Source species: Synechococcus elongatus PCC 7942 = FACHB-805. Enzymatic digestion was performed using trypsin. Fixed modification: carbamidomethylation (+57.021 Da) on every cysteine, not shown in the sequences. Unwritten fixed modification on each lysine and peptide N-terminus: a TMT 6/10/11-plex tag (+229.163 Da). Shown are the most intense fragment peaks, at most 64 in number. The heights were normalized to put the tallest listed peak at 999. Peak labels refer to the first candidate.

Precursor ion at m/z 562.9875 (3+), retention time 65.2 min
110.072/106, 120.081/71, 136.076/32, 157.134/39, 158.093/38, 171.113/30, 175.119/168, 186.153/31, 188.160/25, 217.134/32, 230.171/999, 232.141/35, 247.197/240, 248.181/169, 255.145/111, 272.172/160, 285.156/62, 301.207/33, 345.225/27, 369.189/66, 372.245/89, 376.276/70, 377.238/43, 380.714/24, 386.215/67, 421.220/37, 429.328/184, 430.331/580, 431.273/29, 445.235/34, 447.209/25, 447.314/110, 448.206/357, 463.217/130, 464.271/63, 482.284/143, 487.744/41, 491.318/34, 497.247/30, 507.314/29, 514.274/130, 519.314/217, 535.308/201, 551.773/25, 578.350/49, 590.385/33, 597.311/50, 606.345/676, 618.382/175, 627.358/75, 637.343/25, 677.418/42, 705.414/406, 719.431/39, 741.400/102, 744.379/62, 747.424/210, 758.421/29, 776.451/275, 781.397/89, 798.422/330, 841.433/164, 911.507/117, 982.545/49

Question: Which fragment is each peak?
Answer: 175.12 is y1 +R, 272.17 is y2 +P, 386.22 is y3 +N, 514.27 is y4 +Q, 627.36 is y5 +L, 741.40 is y6 +N, 798.42 is y7 +G, 911.51 is y8 +L, 982.55 is y9 +A, 377.24 is b1 +F, 464.27 is b2 +S, 535.31 is b3 +A, 606.35 is b4 +A, 705.41 is b5 +V, 776.45 is b6 +A, 158.09 is y1-17, 255.15 is y2-17, 369.19 is y3-17, 497.25 is y4-17, 781.40 is y7-17, 507.31 is a3, 578.35 is a4, 677.42 is a5, 171.11 is internal AV, 285.16 is internal LGN, 120.08 is imm. F, 230.17 is cleaved tag

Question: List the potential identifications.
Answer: FSAAVALGNLQNPR
Certainty: 0.99

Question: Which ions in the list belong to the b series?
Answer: b1, b2, b3, b4, b5 and b6.